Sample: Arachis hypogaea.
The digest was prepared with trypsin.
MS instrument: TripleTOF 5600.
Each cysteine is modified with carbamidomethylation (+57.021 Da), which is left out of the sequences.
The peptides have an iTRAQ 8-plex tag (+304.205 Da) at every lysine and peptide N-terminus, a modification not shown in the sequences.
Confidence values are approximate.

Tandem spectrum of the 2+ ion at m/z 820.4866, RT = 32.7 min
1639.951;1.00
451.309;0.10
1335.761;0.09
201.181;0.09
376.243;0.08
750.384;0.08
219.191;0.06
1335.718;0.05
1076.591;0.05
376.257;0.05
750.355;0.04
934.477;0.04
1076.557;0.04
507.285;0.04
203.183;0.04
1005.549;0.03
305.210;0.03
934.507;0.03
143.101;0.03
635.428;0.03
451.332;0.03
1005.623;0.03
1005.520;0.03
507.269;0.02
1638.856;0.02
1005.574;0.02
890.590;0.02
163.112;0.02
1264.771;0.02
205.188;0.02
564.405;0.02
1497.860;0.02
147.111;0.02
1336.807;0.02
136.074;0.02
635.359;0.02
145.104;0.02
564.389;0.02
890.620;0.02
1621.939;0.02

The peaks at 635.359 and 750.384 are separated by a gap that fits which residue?
The gap comes to 115.025. The residue that fits is aspartate (D), residue mass 115.027.

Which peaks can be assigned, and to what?
451.309 = y1 +K; 564.405 = y2 +L; 635.428 = y3 +A; 890.590 = y6 +ALA; 1005.623 = y7 +D; 376.243 = b1 +A; 507.285 = b2 +M; 635.359 = b3 +Q; 750.384 = b4 +D; 934.507 = b6 +AL; 1005.520 = b7 +A; 1076.557 = b8 +A; 1639.951 = precursor; 305.210 = cleaved tag

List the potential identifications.
AMQDALAALK 0.99

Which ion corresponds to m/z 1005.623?
For m/z 1005.623, the assignment is y7: the last 7 residues (DALAALK), charge 1+.

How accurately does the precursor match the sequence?
Theoretical m/z 820.4867; mass error -0.1 ppm.

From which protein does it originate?
Uncharacterized protein (Ahy_A04g017068, A0A445D9V5), residues 330 to 339.

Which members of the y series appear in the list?
y1, y2, y3, y6 and y7.